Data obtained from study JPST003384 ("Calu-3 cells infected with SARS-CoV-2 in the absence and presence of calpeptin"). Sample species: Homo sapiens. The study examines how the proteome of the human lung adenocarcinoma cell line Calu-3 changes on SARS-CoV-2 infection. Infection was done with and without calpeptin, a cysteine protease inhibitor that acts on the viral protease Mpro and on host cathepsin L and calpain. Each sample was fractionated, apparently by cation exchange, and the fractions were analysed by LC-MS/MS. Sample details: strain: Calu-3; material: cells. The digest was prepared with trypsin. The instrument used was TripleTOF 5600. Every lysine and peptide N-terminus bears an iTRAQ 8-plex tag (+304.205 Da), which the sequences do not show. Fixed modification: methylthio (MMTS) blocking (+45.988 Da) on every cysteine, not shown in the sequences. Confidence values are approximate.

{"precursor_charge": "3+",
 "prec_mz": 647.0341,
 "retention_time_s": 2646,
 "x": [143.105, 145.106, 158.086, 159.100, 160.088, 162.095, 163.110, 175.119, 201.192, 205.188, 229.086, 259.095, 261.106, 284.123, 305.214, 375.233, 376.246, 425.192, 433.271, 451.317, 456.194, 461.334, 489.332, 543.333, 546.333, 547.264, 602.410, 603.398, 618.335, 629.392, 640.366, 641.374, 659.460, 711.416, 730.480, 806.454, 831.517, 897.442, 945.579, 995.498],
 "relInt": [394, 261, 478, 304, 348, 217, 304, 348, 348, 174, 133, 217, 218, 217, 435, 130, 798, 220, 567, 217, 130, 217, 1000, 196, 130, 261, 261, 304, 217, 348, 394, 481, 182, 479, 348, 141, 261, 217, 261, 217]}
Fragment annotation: 175.12 = y1+ +R | 543.33 = y5+ | 640.37 = y6+ +P | 711.42 = y7+ +A | 376.25 = b1+ +A | 489.33 = b2+ +L | 602.41 = b3+ +I | 730.48 = b5+ +GA | 831.52 = b6+ +T | 945.58 = b7+ +N | 461.33 = a2+ | 284.12 = internal-PAD | 305.21 = tag ion
Top hit: ALIGATNPADAPPGTIR
Assignment confidence: near certain
Other contenders: none close
Molecular formula: C78[13C]7H143N24[15N]O26 | Calculated monoisotopic mass: 1938.0841 Da | Share of listed intensity explained: 42% | Bonds covered: 10 of 16 | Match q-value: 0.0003 | Protein match: Nucleoside diphosphate kinase 3 (NME3, Q13232) | Organism: Homo sapiens